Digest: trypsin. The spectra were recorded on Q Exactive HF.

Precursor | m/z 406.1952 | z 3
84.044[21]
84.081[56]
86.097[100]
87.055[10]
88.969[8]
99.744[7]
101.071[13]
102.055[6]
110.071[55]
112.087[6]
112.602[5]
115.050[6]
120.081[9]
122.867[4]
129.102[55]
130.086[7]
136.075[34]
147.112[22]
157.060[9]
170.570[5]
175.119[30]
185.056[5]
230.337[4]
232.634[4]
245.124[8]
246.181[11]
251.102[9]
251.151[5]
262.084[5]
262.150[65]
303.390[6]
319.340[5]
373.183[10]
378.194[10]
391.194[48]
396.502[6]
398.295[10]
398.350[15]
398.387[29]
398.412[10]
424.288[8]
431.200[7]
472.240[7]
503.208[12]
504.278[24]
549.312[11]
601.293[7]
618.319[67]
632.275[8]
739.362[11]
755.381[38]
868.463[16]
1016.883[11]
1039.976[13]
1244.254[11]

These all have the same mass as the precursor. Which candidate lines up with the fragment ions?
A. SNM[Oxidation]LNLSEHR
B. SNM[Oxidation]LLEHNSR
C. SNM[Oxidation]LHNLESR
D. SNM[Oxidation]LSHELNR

SNM[Oxidation]LHNLESR, listed as C.

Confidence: 99%
Fragment annotation:
ion	m/z
imm. E-18	84.044
imm. L/I	86.097
imm. N	87.055
imm. E	102.055
imm. H	110.071
imm. R-17	112.087
y1	175.119
b2-17	185.056
y2-17	245.124
LH internal	251.151
NM[Oxidation] internal	262.084
y2	262.150
y3-18	373.183
y6^2	378.194
y3	391.194
y4	504.278
y5-17	601.293
y5	618.319
y6	755.381
y7	868.463